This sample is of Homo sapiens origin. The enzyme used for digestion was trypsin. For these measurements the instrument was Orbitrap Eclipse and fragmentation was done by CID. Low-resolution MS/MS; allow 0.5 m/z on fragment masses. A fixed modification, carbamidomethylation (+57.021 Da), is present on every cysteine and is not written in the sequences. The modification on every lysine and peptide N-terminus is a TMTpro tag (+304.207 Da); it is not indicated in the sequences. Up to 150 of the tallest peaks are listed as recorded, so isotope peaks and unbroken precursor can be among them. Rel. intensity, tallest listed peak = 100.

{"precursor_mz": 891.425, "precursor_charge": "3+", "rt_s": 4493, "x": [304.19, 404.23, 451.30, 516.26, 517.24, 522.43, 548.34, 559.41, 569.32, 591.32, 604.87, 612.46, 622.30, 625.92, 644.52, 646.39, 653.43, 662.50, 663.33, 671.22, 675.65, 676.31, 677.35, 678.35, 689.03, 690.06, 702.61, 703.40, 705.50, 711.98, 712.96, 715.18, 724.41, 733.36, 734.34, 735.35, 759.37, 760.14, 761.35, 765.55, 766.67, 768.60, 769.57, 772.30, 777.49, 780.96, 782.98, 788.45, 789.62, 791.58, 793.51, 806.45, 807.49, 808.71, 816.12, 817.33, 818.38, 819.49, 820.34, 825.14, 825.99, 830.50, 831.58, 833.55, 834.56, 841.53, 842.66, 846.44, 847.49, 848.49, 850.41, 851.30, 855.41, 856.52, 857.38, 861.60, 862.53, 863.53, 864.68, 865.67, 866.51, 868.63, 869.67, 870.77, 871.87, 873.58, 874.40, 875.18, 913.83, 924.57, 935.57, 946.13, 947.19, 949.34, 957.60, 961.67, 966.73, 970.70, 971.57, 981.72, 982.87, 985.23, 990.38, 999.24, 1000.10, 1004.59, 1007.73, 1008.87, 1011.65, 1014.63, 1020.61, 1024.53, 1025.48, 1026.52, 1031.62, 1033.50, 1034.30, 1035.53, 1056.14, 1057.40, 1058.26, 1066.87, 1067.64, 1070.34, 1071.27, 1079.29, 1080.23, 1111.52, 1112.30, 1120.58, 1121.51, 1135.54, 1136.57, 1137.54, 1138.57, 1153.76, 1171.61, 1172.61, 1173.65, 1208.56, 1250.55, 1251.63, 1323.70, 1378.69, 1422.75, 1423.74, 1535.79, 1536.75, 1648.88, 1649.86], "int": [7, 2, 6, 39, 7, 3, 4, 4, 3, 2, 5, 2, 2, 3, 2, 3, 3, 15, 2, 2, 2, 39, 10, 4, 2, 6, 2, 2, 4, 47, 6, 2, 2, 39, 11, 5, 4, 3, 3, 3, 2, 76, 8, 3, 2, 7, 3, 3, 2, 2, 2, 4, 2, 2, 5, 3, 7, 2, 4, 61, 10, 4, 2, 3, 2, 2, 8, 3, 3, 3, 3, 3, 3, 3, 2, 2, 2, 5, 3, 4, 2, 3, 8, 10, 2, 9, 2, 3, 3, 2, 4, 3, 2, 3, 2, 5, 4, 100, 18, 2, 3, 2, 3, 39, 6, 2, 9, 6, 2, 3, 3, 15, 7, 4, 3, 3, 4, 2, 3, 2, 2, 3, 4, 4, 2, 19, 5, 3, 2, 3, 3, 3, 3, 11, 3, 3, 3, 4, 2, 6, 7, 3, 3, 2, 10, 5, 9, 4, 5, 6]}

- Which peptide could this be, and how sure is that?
  QASSQECIDVLLQYGCPDER, 0.99

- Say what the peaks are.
  304.19 y(2)+, 516.26 y(4)+, 517.24 y(4)+ iso1, 591.32 b(3)+, 662.50 b(9)++, 676.31 y(5)+, 677.35 y(5)+ iso1, 711.98 b(10)++, 733.36 y(6)+, 734.34 y(6)+ iso1, 768.60 b(11)++, 788.45 b(5)-H2O+, 806.45 b(5)+, 807.49 b(5)+ iso1, 825.14 b(12)++, 935.57 b(6)+, 970.70 b(14)++, 999.24 b(15)++, 1024.53 y(8)+, 1025.48 y(8)+ iso1, 1079.29 b(16)++, 1137.54 y(9)+, 1138.57 y(9)+ iso1, 1208.56 b(8)+, 1250.55 y(10)+, 1251.63 y(10)+ iso1, 1323.70 b(9)+, 1422.75 b(10)+, 1423.74 b(10)+ iso1, 1535.79 b(11)+, 1536.75 b(11)+ iso1, 1648.88 b(12)+, 1649.86 b(12)+ iso1